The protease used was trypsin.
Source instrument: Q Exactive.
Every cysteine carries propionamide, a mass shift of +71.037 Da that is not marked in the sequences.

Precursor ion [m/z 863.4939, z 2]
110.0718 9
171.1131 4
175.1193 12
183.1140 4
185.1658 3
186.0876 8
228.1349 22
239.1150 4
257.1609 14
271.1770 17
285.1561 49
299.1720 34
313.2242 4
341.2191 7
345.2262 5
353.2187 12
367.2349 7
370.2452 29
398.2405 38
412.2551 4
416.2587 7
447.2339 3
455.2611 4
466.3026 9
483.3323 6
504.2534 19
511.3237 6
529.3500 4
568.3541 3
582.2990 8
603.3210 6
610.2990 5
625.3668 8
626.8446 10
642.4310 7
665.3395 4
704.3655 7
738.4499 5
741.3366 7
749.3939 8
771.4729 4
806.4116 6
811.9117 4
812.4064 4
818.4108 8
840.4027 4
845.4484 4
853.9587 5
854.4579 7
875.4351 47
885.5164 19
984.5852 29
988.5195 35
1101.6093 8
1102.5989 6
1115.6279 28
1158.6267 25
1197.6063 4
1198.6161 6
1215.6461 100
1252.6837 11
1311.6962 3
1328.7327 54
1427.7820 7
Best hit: IGGAVIGGLLGNTVGGGTGR, 0.90
PTMs: none | Formula: C73H128N24O24 | Error: +11.5 ppm | Share of listed intensity explained: 67% | Neutral mass: 1724.973 Da | Termini: one end was not made by the enzyme | Stretches of unproven order: I1-G2, G16-G19
Annotation: 171.11 b(2), 175.12 y(1), 186.09 internal-GGA, 228.13 b(3), 271.18 a(4), 285.16 internal-LGN, 299.17 b(4), 341.22 internal-GAVI, 370.25 a(5), 398.24 b(5), 447.23 y(5), 483.33 a(6), 504.25 y(6), 511.32 b(6), 603.32 y(7), 625.37 b(8), 704.37 y(8), 738.45 b(9), 818.41 y(9), 875.44 y(10), 988.52 y(11), 1101.61 y(12), 1158.63 y(13), 1198.62 y(14)-NH3, 1215.65 y(14), 1311.70 y(15)-NH3, 1328.73 y(15)